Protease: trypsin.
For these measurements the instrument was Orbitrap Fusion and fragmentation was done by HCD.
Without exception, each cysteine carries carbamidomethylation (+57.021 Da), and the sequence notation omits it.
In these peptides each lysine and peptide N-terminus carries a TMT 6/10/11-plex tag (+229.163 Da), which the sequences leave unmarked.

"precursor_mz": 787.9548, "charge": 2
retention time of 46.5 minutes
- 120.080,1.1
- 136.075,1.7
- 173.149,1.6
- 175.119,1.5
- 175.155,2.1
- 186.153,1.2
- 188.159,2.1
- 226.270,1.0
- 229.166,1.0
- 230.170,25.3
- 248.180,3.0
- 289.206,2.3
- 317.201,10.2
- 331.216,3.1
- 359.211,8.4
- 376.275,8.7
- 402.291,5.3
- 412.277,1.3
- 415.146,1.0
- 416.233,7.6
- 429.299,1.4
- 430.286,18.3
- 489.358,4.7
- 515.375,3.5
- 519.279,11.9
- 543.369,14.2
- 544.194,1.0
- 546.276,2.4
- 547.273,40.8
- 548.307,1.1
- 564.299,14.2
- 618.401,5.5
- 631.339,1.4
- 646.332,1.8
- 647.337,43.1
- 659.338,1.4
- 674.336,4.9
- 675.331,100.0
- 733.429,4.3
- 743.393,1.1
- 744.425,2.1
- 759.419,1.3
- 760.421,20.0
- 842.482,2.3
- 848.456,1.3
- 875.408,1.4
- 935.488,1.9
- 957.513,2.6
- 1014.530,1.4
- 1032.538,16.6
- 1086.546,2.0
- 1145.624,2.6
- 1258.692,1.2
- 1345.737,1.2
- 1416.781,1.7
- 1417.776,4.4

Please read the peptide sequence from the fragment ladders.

A neutral mass of 1573.895 Da follows from the precursor at m/z 787.9548 with charge 2+.

Take water plus a proton (19.018) as the start and read the y series from the C-terminus:
y1 376.275: +357.257 = K(+229.16)
y2 489.358: +113.083 = L/I
y3 618.401: +129.043 = E
y4 733.429: +115.028 = D
y5 848.456: +115.027 = D
y6 935.488: +87.032 = S
y7 1032.538: +97.050 = P
y8 1145.624: +113.086 = L/I
From the last y ion to the whole peptide (MH+): 429.28 = perhaps L/I + S, or T + V, after taking off the terminal +229.16 (order unknown)

b series read N-terminus first; origin at a proton (1.007):
b1 317.201: +316.194 = S with the terminal +229.16
b2 430.286: +113.085 = L/I
b3 543.369: +113.083 = L/I
b 842.482: +299.113 = an unread stretch
b 957.513: +115.031 = D
b 1086.546: +129.033 = E
Last b ion to MH+ minus water: 470.35 = perhaps K(+229.16) + L/I (order unknown)

Match: SLLPSDDELK, calculated mass 1573.897 Da. Note that the steps do not separate L from I.

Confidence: very strong
Peak identities: 230.17 is intact tag; 289.21 is a1; 317.20 is b1; 376.28 is y1; 402.29 is a2; 412.28 is b2-H2O; 415.15 is internal PSDD; 430.29 is b2; 489.36 is y2; 515.38 is a3; 543.37 is b3; 618.40 is y3; 733.43 is y4; 842.48 is b6; 848.46 is y5; 935.49 is y6; 957.51 is b7; 1014.53 is y7-H2O; 1032.54 is y7; 1086.55 is b8; 1145.62 is y8